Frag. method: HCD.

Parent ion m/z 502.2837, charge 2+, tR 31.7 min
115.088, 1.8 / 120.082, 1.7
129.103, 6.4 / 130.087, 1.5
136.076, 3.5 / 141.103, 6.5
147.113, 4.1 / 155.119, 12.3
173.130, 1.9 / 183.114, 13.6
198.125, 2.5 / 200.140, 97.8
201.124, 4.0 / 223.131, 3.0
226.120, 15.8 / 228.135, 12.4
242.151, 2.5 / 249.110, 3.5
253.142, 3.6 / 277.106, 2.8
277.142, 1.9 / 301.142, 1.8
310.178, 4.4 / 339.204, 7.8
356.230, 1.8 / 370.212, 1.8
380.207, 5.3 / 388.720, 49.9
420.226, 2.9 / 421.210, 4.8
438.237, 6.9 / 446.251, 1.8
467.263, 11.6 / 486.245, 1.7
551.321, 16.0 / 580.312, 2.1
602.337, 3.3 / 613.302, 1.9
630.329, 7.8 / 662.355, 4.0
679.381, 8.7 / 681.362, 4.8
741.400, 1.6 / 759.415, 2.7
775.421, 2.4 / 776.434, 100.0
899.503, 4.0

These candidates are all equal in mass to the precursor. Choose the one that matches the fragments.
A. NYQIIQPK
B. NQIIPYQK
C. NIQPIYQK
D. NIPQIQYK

It's D: NIPQIQYK. Totals of matched b and y ions: 1 for A, 2 for B, 6 for C and 8 for D.

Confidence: 0.99
Fragment annotation: [(147.113, "y1"), (310.178, "y2"), (438.237, "y3"), (551.321, "y4"), (679.381, "y5"), (776.434, "y6"), (388.720, "y6++"), (228.135, "b2"), (129.103, "y1-H2O"), (130.087, "y1-NH3"), (420.226, "y3-H2O"), (421.210, "y3-NH3"), (662.355, "y5-NH3"), (380.207, "y6-NH3++"), (200.140, "a2"), (198.125, "internal PQ-CO"), (226.120, "internal PQ"), (242.151, "internal QI"), (339.204, "internal IPQ"), (370.212, "internal QIQ"), (467.263, "internal PQIQ"), (630.329, "internal PQIQY"), (136.076, "Y immonium")]